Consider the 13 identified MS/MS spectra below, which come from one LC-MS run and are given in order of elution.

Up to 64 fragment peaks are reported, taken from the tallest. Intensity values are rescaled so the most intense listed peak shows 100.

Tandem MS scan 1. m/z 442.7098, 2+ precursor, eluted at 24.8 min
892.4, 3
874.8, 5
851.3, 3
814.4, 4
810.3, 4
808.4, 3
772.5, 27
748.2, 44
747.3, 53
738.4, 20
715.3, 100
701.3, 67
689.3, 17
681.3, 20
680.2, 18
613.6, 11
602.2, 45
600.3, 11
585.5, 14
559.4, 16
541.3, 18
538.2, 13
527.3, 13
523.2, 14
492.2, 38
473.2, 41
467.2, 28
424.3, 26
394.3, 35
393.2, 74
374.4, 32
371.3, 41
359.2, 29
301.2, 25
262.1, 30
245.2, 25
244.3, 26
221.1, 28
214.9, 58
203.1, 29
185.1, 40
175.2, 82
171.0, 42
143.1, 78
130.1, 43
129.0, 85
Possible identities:
#1 M[+15.9949]GGMVAFR (0.90)
Cleavages seen: 2 of 7
Order taken from the database: M1-G3, M4-F7
Fragment assignments: y1 (175.2) | b3 (262.1) | b4 or y3 (393.2) | b5 or y4 (492.2)

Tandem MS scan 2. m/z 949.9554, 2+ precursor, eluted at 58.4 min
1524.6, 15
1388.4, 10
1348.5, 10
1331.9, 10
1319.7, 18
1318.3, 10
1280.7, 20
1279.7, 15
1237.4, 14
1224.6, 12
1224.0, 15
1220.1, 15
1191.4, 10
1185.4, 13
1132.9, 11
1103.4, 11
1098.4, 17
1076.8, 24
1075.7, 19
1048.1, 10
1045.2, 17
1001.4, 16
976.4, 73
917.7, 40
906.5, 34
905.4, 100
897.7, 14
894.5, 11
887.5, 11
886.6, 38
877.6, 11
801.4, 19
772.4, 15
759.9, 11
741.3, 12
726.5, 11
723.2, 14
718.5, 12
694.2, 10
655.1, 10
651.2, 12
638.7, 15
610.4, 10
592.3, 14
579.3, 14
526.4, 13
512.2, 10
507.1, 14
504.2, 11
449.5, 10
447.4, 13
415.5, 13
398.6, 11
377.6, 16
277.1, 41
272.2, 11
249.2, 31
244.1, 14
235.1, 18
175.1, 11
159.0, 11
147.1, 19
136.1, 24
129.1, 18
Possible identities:
#1 IYVDECTVAPTDSLSSAK (0.90)
Cleavages seen: 7 of 17
From protein: ZP domain-containing protein (XELAEV_18007399mg, A0A974E2A1)
Protein's organism: Xenopus laevis
Order taken from the database: I1-Y2, V3-E5, T7-V8, P10-D12, S13-A17
Fragment assignments: y1-H2O (129.1) | imm Y (136.1) | y1 (147.1) | a2 (249.2) | b2 (277.1) | y6 (592.3) | b6 (723.2) | y9 (905.4) | y9 isotope (906.5) | y10 (976.4) | y13 (1279.7)

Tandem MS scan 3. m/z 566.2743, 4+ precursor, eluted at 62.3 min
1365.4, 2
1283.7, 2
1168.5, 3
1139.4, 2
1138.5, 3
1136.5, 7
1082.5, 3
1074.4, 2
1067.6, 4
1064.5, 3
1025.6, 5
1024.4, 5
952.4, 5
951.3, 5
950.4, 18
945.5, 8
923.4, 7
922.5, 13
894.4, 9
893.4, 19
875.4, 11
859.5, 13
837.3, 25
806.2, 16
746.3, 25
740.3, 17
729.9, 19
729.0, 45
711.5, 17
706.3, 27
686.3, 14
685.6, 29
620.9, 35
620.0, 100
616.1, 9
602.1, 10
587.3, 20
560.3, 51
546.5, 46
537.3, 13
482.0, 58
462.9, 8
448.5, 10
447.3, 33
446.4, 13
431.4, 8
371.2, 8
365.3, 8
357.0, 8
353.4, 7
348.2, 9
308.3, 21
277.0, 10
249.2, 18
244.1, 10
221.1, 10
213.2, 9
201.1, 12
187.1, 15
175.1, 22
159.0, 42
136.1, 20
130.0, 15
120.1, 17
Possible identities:
#1 TTRSNMDSMFEAYIGNLRR (0.99)
Cleavages seen: 8 of 18
From protein: Keratin, type II cytoskeletal 8 (krt8.L, A0A974DRN8)
Protein's organism: Xenopus laevis
Order taken from the database: T1-N5, M6-D7, A12-I14, G15-R18
Fragment assignments: imm F (120.1) | imm Y (136.1) | y1 (175.1) | y5(2+) (308.3) | y7(2+) or b4 (446.4) | b8(2+) (447.3) | y8(2+) (482.0) | y9-H2O(2+) (537.3) | y9(2+) (546.5) | b5 (560.3) | y10(2+) (620.0) | y11(2+) (685.6) | y6-NH3 (711.5) | y12(2+) (729.0) | b7 (806.2) | b8-H2O (875.4) | b8 (893.4) | b8 isotope (894.4) | y8-NH3 (945.5) | b9 (1024.4)

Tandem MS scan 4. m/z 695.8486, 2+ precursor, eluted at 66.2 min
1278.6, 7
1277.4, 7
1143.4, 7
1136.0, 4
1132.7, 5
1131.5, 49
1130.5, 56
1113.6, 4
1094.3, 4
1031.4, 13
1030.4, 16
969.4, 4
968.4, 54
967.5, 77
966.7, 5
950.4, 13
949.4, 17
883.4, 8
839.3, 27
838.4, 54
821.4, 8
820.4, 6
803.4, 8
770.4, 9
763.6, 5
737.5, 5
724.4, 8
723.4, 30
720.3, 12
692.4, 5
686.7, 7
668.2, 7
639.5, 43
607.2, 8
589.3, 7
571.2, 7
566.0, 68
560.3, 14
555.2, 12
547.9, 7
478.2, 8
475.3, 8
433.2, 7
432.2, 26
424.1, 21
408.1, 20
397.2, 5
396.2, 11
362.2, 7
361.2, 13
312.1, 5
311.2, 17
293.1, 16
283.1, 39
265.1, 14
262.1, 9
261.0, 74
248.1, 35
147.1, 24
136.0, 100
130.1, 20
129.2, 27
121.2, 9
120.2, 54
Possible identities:
#1 [+42.0106]-AFYEDYKALTK (0.99)
Cleavages seen: 10 of 10
From protein: TRPM8 channel-associated factor homolog (LOC108711268, A0A1L8GZZ1)
Protein's organism: Xenopus laevis
Order taken from the database: none
Fragment assignments: imm F (120.2) | imm Y (136.0) | y1 (147.1) | y2 (248.1) | b2 (261.0) | y3 (361.2) | a3 (396.2) | b3 (424.1) | y4 (432.2) | y4 isotope (433.2) | y8-H2O(2+) (475.3) | y5 (560.3) | y9(2+) (566.0) | y10(2+) (639.5) | b5 (668.2) | precursor-H2O(2+) (686.7) | y6 (723.4) | y6 isotope (724.4) | y7-H2O (820.4) | y7-NH3 (821.4) | y7 (838.4) | y7 isotope (839.3) | y8-H2O (949.4) | y8 (967.5) | y8 isotope (968.4) | b8 (1030.4) | b8 isotope (1031.4) | y9-NH3 (1113.6) | y9 (1130.5) | y9 isotope (1131.5) | b9 (1143.4)

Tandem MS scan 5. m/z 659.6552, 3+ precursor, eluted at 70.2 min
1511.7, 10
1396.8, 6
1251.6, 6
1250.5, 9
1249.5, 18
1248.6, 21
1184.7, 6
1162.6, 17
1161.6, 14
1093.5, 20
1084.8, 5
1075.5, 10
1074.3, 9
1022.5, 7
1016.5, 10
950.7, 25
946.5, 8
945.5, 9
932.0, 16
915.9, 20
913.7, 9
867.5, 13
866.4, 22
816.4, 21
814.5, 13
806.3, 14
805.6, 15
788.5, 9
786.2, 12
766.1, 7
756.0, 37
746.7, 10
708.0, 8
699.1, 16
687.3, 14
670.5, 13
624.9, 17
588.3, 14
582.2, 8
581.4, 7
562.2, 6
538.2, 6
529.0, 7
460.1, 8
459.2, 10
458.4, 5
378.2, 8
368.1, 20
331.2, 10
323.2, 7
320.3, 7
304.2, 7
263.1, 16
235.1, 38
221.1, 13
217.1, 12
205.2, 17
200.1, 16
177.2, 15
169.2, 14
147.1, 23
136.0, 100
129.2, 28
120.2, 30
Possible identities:
#1 FGYVDFSSEEEVEKALK (0.99)
Cleavages seen: 14 of 16
Order taken from the database: F1-G2, A15-L16
Fragment assignments: imm Y (136.0) | y1 (147.1) | b2 (205.2) | y3 (331.2) | b3 (368.1) | y4 (459.2) | y9-H2O(2+) (529.0) | y9(2+) (538.2) | b5 (582.2) | y5 (588.3) | y11(2+) (624.9) | y6 (687.3) | y13(2+) (756.0) | y14(2+) (805.6) | y7 (816.4) | b16(2+) or y16(2+) (915.9) | y8 (945.5) | y10 (1161.6) | y11 (1248.6) | y11 isotope (1249.5)

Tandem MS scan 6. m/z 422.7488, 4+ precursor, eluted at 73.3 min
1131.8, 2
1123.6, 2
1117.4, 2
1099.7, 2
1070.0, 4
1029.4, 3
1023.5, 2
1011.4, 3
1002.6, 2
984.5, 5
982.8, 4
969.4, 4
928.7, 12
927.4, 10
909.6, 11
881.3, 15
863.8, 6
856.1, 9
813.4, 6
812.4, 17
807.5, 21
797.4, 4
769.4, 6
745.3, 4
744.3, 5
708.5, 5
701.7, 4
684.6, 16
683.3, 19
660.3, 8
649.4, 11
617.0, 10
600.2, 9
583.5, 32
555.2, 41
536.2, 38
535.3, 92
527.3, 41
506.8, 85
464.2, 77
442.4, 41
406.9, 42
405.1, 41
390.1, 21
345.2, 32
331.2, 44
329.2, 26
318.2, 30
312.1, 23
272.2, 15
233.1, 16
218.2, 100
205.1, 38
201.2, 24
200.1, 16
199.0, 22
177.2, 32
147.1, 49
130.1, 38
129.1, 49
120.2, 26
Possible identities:
#1 DGRILKEDILGFLAK (0.99)
Cleavages seen: 9 of 14
Order taken from the database: D1-R3, G11-F12
Fragment assignments: imm F (120.2) | y1-H2O (129.1) | y1 (147.1) | y2-NH3 (201.2) | y2 (218.2) | b3-NH3 (312.1) | b3 (329.2) | y3 (331.2) | b7(2+) (406.9) | b8(2+) (464.2) | y5 (535.3) | y5 isotope (536.2) | b5 (555.2) | b6 (683.3) | b7 (812.4) | b7 isotope (813.4) | b8 (927.4)

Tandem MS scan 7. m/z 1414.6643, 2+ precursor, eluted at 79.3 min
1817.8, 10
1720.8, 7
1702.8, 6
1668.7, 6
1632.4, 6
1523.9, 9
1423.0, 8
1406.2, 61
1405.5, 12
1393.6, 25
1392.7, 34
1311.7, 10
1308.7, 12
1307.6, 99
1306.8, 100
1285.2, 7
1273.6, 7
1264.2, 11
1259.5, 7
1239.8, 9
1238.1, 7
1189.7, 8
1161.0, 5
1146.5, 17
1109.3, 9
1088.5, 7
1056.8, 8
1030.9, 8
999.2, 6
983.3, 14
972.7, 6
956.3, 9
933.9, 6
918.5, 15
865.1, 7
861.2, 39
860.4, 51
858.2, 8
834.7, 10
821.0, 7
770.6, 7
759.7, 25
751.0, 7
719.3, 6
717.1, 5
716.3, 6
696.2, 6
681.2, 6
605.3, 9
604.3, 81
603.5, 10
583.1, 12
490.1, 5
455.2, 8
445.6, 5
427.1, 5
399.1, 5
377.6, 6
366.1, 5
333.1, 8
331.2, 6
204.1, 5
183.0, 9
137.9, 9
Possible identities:
#1 TDASNASSFLDSDELERTGIDLGTTGR (0.90)
Cleavages seen: 7 of 26
Order taken from the database: T1-D2, A3-D11, S12-D13, E14-E16, R17-I20, L22-T24, T25-R27
Fragment assignments: y3 (333.1) | y6 (604.3) | y6 isotope (605.3) | b8-H2O (716.3) | y7 (719.3) | y14(2+) (759.7) | y16(2+) (860.4) | b11 (1109.3) | y11 (1146.5) | y25(2+) (1306.8) | b13 (1311.7) | precursor-H2O(2+) (1405.5) | y16-NH3 (1702.8) | y17-NH3 (1817.8)

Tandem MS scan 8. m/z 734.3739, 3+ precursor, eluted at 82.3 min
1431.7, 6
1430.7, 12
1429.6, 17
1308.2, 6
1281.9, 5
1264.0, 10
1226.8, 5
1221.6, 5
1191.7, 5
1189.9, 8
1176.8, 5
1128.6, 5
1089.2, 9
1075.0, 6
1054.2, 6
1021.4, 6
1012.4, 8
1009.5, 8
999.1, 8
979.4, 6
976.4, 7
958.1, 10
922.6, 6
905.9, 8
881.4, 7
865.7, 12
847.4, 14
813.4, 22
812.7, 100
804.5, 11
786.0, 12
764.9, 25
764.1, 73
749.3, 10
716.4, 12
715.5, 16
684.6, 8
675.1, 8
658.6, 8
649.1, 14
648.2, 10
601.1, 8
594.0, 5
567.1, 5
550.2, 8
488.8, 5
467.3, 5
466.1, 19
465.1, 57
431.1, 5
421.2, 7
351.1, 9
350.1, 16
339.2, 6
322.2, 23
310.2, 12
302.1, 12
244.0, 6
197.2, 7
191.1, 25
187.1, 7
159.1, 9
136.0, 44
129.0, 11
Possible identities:
#1 YWDIPPPGFEHITPLQYK (0.99)
Cleavages seen: 9 of 17
Order taken from the database: Y1-W2, P7-F9, E10-I12, P14-Q16, Y17-K18
Fragment assignments: y1-H2O (129.0) | imm Y (136.0) | imm W (159.1) | y2 (310.2) | a2 (322.2) | b2 (350.1) | y3-NH3 (421.2) | b3 (465.1) | b3 isotope (466.1) | a4 (550.2) | y5 (648.2) | b5 (675.1) | y12(2+) (715.5) | y6 (749.3) | y13(2+) (764.1) | y14(2+) (812.7) | y9 (1128.6) | y12 (1429.6) | y12 isotope (1430.7)

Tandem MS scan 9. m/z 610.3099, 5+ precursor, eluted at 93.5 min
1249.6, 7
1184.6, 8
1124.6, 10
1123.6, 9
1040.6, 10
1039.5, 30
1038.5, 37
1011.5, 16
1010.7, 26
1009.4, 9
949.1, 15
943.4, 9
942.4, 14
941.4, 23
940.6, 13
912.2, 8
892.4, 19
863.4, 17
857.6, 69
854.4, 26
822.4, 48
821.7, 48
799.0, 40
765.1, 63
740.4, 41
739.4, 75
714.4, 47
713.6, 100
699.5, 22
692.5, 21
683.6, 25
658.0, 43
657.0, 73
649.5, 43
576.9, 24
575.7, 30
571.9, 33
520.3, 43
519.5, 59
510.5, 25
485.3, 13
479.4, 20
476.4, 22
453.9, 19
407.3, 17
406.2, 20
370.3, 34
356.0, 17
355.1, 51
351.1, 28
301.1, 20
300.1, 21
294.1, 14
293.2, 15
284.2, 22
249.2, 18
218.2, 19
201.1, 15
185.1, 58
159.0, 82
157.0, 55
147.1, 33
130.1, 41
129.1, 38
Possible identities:
#1 IGLAEELRHMFQVAWNNPSDPYKGFK (0.99)
Cleavages seen: 13 of 25
From protein: acetyl-CoA carboxylase (LOC108715603, A0A1L8HZX3)
Protein's organism: Xenopus laevis
Order taken from the database: I1-L3, E5-H9, V13-N17, P21-Y22, G24-F25
Fragment assignments: y1-H2O (129.1) | y1 (147.1) | imm W (159.0) | b3 (284.2) | y3 (351.1) | b4 (355.1) | b4 isotope (356.0) | y6(2+) (370.3) | y4 (479.4) | b9(2+) (510.5) | b10(2+) (575.7) | b11(2+) (649.5) | b12(2+) (713.6) | y6 (739.4) | y6 isotope (740.4) | y7 (854.4) | y8 (941.4) | y8 isotope (942.4) | y9 (1038.5) | y9 isotope (1039.5) | y11-NH3 (1249.6)

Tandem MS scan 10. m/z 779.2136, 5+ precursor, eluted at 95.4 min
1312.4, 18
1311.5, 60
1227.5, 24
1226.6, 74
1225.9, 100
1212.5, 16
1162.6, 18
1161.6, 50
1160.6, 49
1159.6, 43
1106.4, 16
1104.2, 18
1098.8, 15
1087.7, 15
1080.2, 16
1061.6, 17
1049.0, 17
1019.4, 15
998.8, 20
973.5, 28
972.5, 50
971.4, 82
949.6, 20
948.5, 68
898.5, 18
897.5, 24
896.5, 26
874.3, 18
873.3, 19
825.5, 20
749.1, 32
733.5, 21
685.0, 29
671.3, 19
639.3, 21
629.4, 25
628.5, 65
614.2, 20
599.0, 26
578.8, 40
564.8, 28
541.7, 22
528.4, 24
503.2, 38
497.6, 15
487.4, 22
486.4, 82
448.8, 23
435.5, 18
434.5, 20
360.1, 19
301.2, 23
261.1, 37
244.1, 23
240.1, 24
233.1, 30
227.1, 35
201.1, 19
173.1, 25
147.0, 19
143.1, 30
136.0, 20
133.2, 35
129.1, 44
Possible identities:
#1 AGPHKEIYPYVIQELRPTLDELGISTPEELGLDKA (0.90)
Cleavages seen: 11 of 34
Order taken from the database: A1-G2, P3-I7, P9-Y10, E14-R16, P17-I24, S25-T26, P27-L30, G31-A35
Fragment assignments: b2 (129.1) | imm Y (136.0) | y2-NH3 (201.1) | b8(2+) (448.8) | y9(2+) (486.4) | y5 (503.2) | b10(2+) (578.8) | b11(2+) (628.5) | b12(2+) (685.0) | b7 (733.5) | b13(2+) (749.1) | b8 (896.5) | b16(2+) (948.5) | y9 (971.4) | y9 isotope (972.5) | y11 (1159.6) | b21(2+) or b33(3+) (1225.9)

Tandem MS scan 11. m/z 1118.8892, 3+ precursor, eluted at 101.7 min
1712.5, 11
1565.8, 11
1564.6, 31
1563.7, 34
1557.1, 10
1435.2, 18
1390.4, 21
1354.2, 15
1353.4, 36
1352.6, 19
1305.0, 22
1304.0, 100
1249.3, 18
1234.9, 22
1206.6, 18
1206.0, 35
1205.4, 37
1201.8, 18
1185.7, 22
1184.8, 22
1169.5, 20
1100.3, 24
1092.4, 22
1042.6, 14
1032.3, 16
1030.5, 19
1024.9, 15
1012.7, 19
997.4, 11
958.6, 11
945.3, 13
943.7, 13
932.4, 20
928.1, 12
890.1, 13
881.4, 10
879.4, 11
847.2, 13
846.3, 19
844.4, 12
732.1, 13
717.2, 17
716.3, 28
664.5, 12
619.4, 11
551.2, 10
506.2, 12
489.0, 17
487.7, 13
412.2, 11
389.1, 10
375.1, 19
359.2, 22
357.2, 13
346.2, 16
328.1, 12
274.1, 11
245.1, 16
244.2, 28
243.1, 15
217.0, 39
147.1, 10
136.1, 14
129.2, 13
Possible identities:
#1 MITAAYVPVPTYHSLFPDSMTSTQPLFPSR (0.90)
Cleavages seen: 10 of 29
From protein: RNA-binding protein 39 (MGC81970, A0A1L8EMM7)
Protein's organism: Xenopus laevis
Order taken from the database: M1-T3, A4-Y6, V7-Y12, H13-F16, P17-S22, P28-R30
Fragment assignments: imm Y (136.1) | a2 (217.0) | y2-H2O (244.2) | b3-H2O (328.1) | b3 (346.2) | y3 (359.2) | a4 (389.1) | y4 (506.2) | y5 (619.4) | y6 (716.3) | y6 isotope (717.2) | y7 (844.4) | y8 or b17(2+) (945.3) | y18(2+) (1024.9) | b22(2+) (1206.0) | y24(2+) (1352.6) | y14 (1563.7) | y14 isotope (1564.6)

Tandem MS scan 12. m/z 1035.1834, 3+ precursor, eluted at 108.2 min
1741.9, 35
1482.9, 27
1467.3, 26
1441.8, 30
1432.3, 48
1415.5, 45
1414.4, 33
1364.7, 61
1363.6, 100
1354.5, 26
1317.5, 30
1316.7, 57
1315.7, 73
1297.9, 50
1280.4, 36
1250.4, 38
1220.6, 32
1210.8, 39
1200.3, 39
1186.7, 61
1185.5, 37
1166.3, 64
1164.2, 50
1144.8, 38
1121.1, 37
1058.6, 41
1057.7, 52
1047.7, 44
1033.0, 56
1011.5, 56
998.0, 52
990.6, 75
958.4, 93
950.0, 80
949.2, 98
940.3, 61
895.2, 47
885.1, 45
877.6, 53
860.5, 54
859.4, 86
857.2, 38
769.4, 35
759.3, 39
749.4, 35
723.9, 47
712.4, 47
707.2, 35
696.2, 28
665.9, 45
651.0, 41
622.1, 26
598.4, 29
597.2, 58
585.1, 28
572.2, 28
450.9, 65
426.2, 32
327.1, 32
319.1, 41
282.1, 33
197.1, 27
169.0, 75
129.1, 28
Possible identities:
#1 GKQEEPNVEAPALPTQVEEVVFDAGFFR (0.90)
Cleavages seen: 9 of 27
Order taken from the database: G1-E5, P6-L13, P14-V17, A24-R28
Fragment assignments: b5 (572.2) | y5 (597.2) | y5 isotope (598.4) | y6 (712.4) | y7 (859.4) | y7 isotope (860.5) | b17(2+) (895.2) | y8 (958.4) | b9 or y18(2+) (1011.5) | y9 (1057.7) | y9 isotope (1058.6) | y10 (1186.7) | y11 (1315.7) | y11 isotope (1316.7) | b13 (1363.6) | b13 isotope (1364.7)

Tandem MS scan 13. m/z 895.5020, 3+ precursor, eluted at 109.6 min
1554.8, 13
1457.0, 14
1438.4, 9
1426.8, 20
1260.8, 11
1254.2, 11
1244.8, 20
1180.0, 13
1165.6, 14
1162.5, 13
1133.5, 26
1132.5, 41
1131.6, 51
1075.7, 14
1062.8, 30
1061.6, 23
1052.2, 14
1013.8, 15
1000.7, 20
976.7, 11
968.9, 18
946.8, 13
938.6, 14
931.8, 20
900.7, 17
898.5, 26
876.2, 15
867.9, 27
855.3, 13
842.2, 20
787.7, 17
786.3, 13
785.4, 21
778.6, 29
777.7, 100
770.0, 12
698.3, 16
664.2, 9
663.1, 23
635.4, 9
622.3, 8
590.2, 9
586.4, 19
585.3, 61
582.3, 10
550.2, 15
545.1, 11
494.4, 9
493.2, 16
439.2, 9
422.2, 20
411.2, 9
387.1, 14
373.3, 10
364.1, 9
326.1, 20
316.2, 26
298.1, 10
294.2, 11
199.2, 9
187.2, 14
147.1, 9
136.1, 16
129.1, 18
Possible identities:
#1 ADEAYLIGKGLPPVQAYLSIPDIIK (0.99)
Cleavages seen: 11 of 24
From protein: Pyruvate carboxylase (pc.L, A0A974D4L2)
Protein's organism: Xenopus laevis
Order taken from the database: A1-E3, L6-L11, P12-A16, P21-D22
Fragment assignments: y1-H2O (129.1) | imm Y (136.1) | y1 (147.1) | y3(2+) or b2 (187.2) | b3-H2O (298.1) | b3 (316.2) | y3 (373.3) | b4 (387.1) | b5 (550.2) | y5 (585.3) | y5 isotope (586.4) | b6 or b13(2+) (663.1) | y6 (698.3) | y14(2+) (777.7) | y7 (785.4) | y7 isotope (786.3) | y8 (898.5) | y9 (1061.6) | b11 (1131.6) | y11 or b24-H2O(2+) (1260.8)

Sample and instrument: Derived from Xenopus laevis. The sample: material: egg extract; extract: biotinylated H3.3 N-terminal tail peptide pull-down, streptavidin beads. The peptides come from proteins digested with trypsin. The measurements used Orbitrap Fusion as the mass spectrometer and HCD for fragmentation. The fragment scans are low resolution (about ±0.5 m/z).